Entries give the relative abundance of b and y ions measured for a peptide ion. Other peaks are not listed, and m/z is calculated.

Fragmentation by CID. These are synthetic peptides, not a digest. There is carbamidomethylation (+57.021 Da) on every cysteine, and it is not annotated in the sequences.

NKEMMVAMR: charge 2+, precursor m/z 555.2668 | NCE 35
175.119 : 2 [y1]
243.145 : 14 [b2]
306.159 : 4 [y2]
372.188 : 23 [b3]
377.197 : 14 [y3]
468.211 : 6 [b8^2]
476.265 : 16 [y4]
498.245 : 28 [y8^2]
503.228 : 27 [b4]
607.305 : 23 [y5]
634.269 : 7 [b5]
733.337 : 9 [b6]
738.346 : 70 [y6]
804.374 : 2 [b7]
867.389 : 100 [y7]
935.415 : 5 [b8]

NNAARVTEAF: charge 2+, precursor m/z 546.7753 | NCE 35
166.086 : 11 [y1]
229.093 : 9 [b2]
237.123 : 13 [y2]
300.130 : 10 [b3]
361.695 : 4 [y6^2]
366.166 : 4 [y3]
371.167 : 9 [b4]
397.214 : 8 [y7^2]
428.717 : 19 [b8^2]
432.732 : 9 [y8^2]
464.236 : 100 [b9^2]
467.214 : 8 [y4]
489.754 : 20 [y9^2]
527.268 : 8 [b5]
566.282 : 2 [y5]
626.337 : 11 [b6]
722.383 : 16 [y6]
727.385 : 18 [b7]
793.420 : 20 [y7]
856.427 : 31 [b8]
864.457 : 12 [y8]
927.464 : 26 [b9]

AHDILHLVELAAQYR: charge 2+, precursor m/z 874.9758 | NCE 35
324.130 : 31 [b3]
338.182 : 2 [y2]
437.214 : 15 [b4]
450.259 : 8 [b8^2]
466.241 : 12 [y3]
475.259 : 2 [y8^2]
514.780 : 4 [b9^2]
531.801 : 6 [y9^2]
537.278 : 38 [y4]
550.298 : 37 [b5]
571.322 : 8 [b10^2]
600.330 : 12 [y10^2]
608.315 : 35 [y5]
656.872 : 4 [y11^2]
687.357 : 37 [b6]
706.388 : 13 [b13^2]
713.414 : 10 [y12^2]
721.399 : 48 [y6]
770.928 : 37 [y13^2]
787.920 : 13 [b14^2]
800.441 : 100 [b7]
839.457 : 37 [y14^2]
850.442 : 69 [y7]
899.510 : 38 [b8]
949.510 : 77 [y8]
1028.552 : 25 [b9]
1062.594 : 85 [y9]
1141.636 : 31 [b10]
1199.653 : 100 [y10]
1212.674 : 19 [b11]
1283.711 : 10 [b12]
1312.737 : 46 [y11]
1411.769 : 4 [b13]
1425.821 : 12 [y12]
1540.848 : 15 [y13]
1574.833 : 4 [b14]

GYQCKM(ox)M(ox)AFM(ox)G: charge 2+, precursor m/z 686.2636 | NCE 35
221.092 : 3 [b2]
223.075 : 13 [y2]
349.151 : 6 [b3]
370.143 : 21 [y3]
441.180 : 13 [y4]
509.181 : 10 [b4]
512.192 : 4 [y8^2]
575.230 : 16 [b9^2]
576.221 : 59 [y9^2]
588.216 : 7 [y5]
637.276 : 8 [b5]
648.748 : 100 [b10^2]
657.753 : 4 [y10^2]
735.251 : 7 [y6]
784.312 : 7 [b6]
863.346 : 15 [y7]
931.347 : 14 [b7]
1002.384 : 31 [b8]
1023.377 : 25 [y8]
1149.453 : 42 [b9]
1151.435 : 2 [y9]

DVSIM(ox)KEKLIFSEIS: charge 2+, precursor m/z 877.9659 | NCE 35
302.135 : 6 [b3]
348.177 : 3 [y3]
415.219 : 3 [b4]
435.209 : 3 [y4]
533.295 : 1 [y9^2]
562.254 : 11 [b5]
582.277 : 15 [y5]
587.331 : 6 [b10^2]
597.342 : 4 [y10^2]
660.865 : 7 [b11^2]
670.860 : 3 [y11^2]
690.349 : 6 [b6]
695.361 : 13 [y6]
704.381 : 13 [b12^2]
727.402 : 6 [y12^2]
768.903 : 55 [b13^2]
770.918 : 21 [y13^2]
808.445 : 7 [y7]
819.392 : 17 [b7]
820.452 : 30 [y14^2]
825.445 : 100 [b14^2]
936.540 : 10 [y8]
947.487 : 13 [b8]
1060.571 : 19 [b9]
1065.583 : 8 [y9]
1173.655 : 61 [b10]
1193.678 : 9 [y10]
1320.723 : 21 [b11]
1340.713 : 7 [y11]
1407.755 : 3 [b12]
1536.798 : 1 [b13]

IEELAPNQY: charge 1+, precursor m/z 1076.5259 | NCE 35
310.140 : 1 [y2]
372.177 : 1 [b3]
424.183 : 2 [y3]
521.235 : 100 [y4]
556.298 : 4 [b5]
592.273 : 20 [y5]
653.350 : 2 [b6]
705.357 : 5 [y6]
767.393 : 3 [b7]
834.399 : 4 [y7]
895.452 : 18 [b8]

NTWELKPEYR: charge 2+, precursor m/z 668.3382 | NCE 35
216.098 : 3 [b2]
338.182 : 60 [y2]
402.177 : 9 [b3]
403.232 : 3 [y6^2]
467.225 : 3 [y3]
531.220 : 18 [b4]
560.793 : 59 [y8^2]
564.278 : 100 [y4]
581.282 : 2 [b9^2]
611.317 : 16 [y9^2]
644.304 : 11 [b5]
692.373 : 46 [y5]
772.399 : 2 [b6]
805.457 : 49 [y6]
934.499 : 36 [y7]
998.494 : 30 [b8]
1120.579 : 13 [y8]
1161.557 : 2 [b9]

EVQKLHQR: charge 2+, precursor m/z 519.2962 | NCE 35
175.119 : 17 [y1]
303.178 : 42 [y2]
405.241 : 17 [y6^2]
440.236 : 100 [y3]
454.775 : 50 [y7^2]
485.272 : 8 [b4]
553.320 : 83 [y4]
598.356 : 17 [b5]
681.415 : 50 [y5]
735.415 : 17 [b6]
809.474 : 17 [y6]
863.473 : 8 [b7]

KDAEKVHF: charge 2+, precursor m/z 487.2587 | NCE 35
166.086 : 3 [y1]
244.129 : 5 [b2]
303.145 : 17 [y2]
315.166 : 1 [b3]
365.698 : 3 [y6^2]
402.214 : 6 [y3]
404.719 : 100 [b7^2]
423.211 : 15 [y7^2]
444.209 : 4 [b4]
530.309 : 8 [y4]
572.304 : 5 [b5]
659.351 : 4 [y5]
671.372 : 9 [b6]
730.388 : 22 [y6]
808.431 : 4 [b7]
845.415 : 44 [y7]

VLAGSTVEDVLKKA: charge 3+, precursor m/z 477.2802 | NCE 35
213.160 : 6 [b2]
573.822 : 4 [y11^2]
609.340 : 100 [y12^2]
665.882 : 5 [y13^2]

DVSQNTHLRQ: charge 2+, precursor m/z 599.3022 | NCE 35
215.103 : 5 [b2]
302.135 : 2 [b3]
303.178 : 26 [y2]
384.709 : 2 [y6^2]
416.262 : 29 [y3]
430.193 : 2 [b4]
448.738 : 5 [y7^2]
492.254 : 100 [y8^2]
526.268 : 94 [b9^2]
541.789 : 43 [y9^2]
544.236 : 3 [b5]
553.320 : 29 [y4]
645.284 : 5 [b6]
654.368 : 23 [y5]
768.411 : 36 [y6]
782.343 : 16 [b7]
895.427 : 23 [b8]
896.470 : 15 [y7]
983.502 : 19 [y8]
1051.528 : 9 [b9]

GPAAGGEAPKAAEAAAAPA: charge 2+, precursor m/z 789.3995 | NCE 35
258.145 : 1 [y3]
540.241 : 2 [b7]
611.278 : 4 [b8]
625.312 : 4 [b15^2]
660.831 : 16 [b16^2]
696.349 : 100 [b17^2]
744.876 : 5 [b18^2]
907.463 : 1 [b11]
967.521 : 2 [y11]
978.500 : 1 [b12]
1038.558 : 1 [y12]
1107.543 : 1 [b13]
1178.580 : 1 [b14]
1249.617 : 2 [b15]
1320.654 : 6 [b16]
1391.691 : 31 [b17]

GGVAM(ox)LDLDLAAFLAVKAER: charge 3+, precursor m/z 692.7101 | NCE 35
214.119 : 2 [b3]
285.156 : 4 [b4]
375.199 : 2 [y3]
432.191 : 6 [b5]
503.294 : 3 [y4]
538.317 : 2 [y10^2]
545.275 : 8 [b6]
594.859 : 5 [y11^2]
602.362 : 2 [y5]
652.372 : 12 [y12^2]
660.302 : 3 [b7]
673.399 : 3 [y6]
708.914 : 16 [y13^2]
766.428 : 73 [y14^2]
773.386 : 2 [b8]
786.483 : 1 [y7]
822.970 : 100 [y15^2]
888.413 : 1 [b9]
896.487 : 94 [y16^2]
932.006 : 64 [y17^2]
933.552 : 20 [y8]

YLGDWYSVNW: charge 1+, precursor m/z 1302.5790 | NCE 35
418.208 : 2 [y3]
449.203 : 6 [b4]
505.241 : 2 [y4]
635.282 : 16 [b5]
668.304 : 5 [y5]
798.346 : 26 [b6]
854.383 : 7 [y6]
885.378 : 11 [b7]
969.410 : 2 [y7]
984.446 : 50 [b8]
1026.432 : 6 [y8]
1098.489 : 100 [b9]